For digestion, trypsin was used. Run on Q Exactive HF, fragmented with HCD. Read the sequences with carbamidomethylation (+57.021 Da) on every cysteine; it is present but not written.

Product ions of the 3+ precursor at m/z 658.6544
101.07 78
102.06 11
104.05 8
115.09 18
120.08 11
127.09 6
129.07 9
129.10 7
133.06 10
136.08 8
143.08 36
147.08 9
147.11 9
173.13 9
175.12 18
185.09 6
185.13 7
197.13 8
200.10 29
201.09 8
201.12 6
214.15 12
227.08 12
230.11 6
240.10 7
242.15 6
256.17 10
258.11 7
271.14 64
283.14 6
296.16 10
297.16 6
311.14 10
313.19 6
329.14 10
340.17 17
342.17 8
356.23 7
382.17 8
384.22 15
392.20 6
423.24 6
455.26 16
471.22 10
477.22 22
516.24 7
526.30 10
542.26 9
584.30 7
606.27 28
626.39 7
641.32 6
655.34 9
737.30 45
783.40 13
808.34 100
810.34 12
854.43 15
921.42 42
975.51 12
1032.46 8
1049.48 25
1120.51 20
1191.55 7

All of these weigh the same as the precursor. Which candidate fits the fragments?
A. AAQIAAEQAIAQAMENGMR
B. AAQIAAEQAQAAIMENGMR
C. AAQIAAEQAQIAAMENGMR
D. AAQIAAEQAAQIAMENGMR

Option D. Matched b and y ions per candidate: 15 for A, 15 for B, 15 for C and 17 for D.

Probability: 99%
Fragment matches: 101.07 -> immonium Q, 102.06 -> immonium E, 104.05 -> immonium M, 115.09 -> a_2+, 143.08 -> b_2+, 175.12 -> y_1+, 185.13 -> int IA, 200.10 -> int AQ, 201.09 -> int AE, 214.15 -> int QI-CO, 230.11 -> int EQ-CO, 240.10 -> int EQ-H2O, 242.15 -> int QI, 256.17 -> int IAA, 258.11 -> int EQ, 271.14 -> b_3+, 311.14 -> int AEQ-H2O, 313.19 -> int AQI, 329.14 -> int AEQ, 384.22 -> b_4+, 455.26 -> b_5+, 477.22 -> y_4+, 516.24 -> y_9-H2O++, 526.30 -> b_6+, 606.27 -> y_5+, 655.34 -> b_7+, 737.30 -> y_6+, 783.40 -> b_8+, 808.34 -> y_7+, 854.43 -> b_9+, 921.42 -> y_8+, 1032.46 -> y_9-NH3+, 1049.48 -> y_9+, 1120.51 -> y_10+, 1191.55 -> y_11+